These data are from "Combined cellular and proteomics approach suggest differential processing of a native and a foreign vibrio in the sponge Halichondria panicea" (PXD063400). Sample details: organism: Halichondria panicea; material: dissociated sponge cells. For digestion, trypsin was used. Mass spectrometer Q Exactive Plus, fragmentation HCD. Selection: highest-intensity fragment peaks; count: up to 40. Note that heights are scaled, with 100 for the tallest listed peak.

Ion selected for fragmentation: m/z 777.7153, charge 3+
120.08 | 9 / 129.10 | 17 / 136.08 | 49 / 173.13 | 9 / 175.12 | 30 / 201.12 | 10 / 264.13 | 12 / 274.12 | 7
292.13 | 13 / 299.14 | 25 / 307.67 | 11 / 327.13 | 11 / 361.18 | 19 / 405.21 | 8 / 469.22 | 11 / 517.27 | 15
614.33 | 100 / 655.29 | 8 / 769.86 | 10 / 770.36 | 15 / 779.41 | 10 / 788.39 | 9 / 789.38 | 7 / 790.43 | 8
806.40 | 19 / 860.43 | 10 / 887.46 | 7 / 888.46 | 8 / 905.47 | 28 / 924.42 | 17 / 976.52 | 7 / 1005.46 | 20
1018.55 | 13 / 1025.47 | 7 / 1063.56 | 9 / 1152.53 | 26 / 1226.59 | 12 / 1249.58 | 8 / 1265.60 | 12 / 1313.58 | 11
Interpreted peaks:
175.12 → y(1)
361.18 → y(3)
806.40 → b(7)
788.39 → b(7)-H2O
789.38 → b(7)-NH3
860.43 → b(8)-NH3
136.08 → immonium Y
Match: KDLYANTALSGGTTM[+15.9949]YPGIADR (60%)